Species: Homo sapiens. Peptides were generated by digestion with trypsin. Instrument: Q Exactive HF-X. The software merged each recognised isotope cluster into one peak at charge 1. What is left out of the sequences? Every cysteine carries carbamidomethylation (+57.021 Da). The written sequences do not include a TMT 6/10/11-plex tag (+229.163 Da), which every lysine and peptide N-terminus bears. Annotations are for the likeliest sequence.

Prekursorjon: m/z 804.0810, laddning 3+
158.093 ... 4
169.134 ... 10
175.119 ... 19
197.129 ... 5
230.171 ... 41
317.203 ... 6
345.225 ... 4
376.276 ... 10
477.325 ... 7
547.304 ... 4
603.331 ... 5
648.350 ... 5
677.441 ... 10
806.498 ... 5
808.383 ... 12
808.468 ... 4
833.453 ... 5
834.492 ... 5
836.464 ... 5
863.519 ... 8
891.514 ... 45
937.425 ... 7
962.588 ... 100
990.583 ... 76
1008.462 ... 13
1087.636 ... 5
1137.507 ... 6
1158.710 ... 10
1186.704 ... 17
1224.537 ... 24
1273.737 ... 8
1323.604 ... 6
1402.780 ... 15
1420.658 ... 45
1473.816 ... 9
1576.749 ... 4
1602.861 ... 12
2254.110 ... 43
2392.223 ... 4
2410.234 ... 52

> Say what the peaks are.
y1+ 175.119; y3+ 345.225; y5+ 547.304; y6+ 648.350; y7+ 808.383; y8+ 937.425; y9+ 1008.462; y10+ 1137.507; y11+ 1224.537; y12+ 1323.604; y13+ 1420.658; y15+ 1576.749; b1+ 317.203; b3+ 834.492; b4+ 891.514; b5+ 990.583; b6+ 1087.636; b7+ 1186.704; b8+ 1273.737; b9+ 1402.780; b10+ 1473.816; b11+ 1602.861; y1-NH3+ 158.093; a3+ 806.498; a4+ 863.519; a5+ 962.588; a7+ 1158.710; parent+ 2410.234; int VP-CO 169.134; int VP 197.129; intact tag 230.171

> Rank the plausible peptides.
SCKGVPVSEAECTAMGLR (very high)

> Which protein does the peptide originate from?
Mitochondrial amidoxime reducing component 2 (MTARC2, Q969Z3), residues 67 to 84; the same sequence is also encoded elsewhere (other genes: 1).

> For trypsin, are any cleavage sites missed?
The number of missed sites is 1: after K3.